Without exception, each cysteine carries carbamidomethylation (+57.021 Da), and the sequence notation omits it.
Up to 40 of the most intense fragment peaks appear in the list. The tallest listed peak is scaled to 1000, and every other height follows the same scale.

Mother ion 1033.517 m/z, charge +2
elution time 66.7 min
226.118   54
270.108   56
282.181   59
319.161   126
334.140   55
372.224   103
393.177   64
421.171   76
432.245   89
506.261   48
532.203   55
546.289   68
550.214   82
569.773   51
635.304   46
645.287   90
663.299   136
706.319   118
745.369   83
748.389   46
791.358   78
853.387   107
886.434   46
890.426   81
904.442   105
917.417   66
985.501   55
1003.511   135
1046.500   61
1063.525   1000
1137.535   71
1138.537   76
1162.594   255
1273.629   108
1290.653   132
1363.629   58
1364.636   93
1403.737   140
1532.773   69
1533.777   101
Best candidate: IN(deam)TGFELQVPLFCNIGDK (95%)
Modified residues: deamidation on N2
Calculated mass: 2065.0190 Da
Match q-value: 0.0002
Protein: Elongation factor P (efp, Q0K8N9)
Ions assigned:
226.118   54 unknown
270.108   56 unknown
282.181   59 unknown
319.161   126 y3
334.140   55 int GFE
372.224   103 unknown
393.177   64 unknown
421.171   76 int N(deam)TGF
432.245   89 y4
506.261   48 unknown
532.203   55 unknown
546.289   68 y5
550.214   82 unknown
569.773   51 unknown
635.304   46 a6
645.287   90 b6-H2O
663.299   136 b6
706.319   118 y6
745.369   83 int PLFCNI
748.389   46 unknown
791.358   78 unknown
853.387   107 y7
886.434   46 b8-H2O
890.426   81 unknown
904.442   105 b8
917.417   66 unknown
985.501   55 b9-H2O
1003.511   135 b9
1046.500   61 y9-NH3
1063.525   1000 y9
1137.535   71 unknown
1138.537   76 unknown
1162.594   255 y10
1273.629   108 y11-NH3
1290.653   132 y11
1363.629   58 unknown
1364.636   93 unknown
1403.737   140 y12
1532.773   69 y13
1533.777   101 y13+i

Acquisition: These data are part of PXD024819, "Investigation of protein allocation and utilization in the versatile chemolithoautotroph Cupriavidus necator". The biological material was derived from Cupriavidus necator H16. The sample: strain: H16 (DSM 428); genome: GCA_000009285.2; material: whole cells; setting: chemostat steady state; medium: minimal medium, ammonium limitation (fructose carbon source); dilution rate: 0.25 per hour. Proteolysis was carried out with trypsin. Fragmentation: HCD; instrument: Q Exactive HF.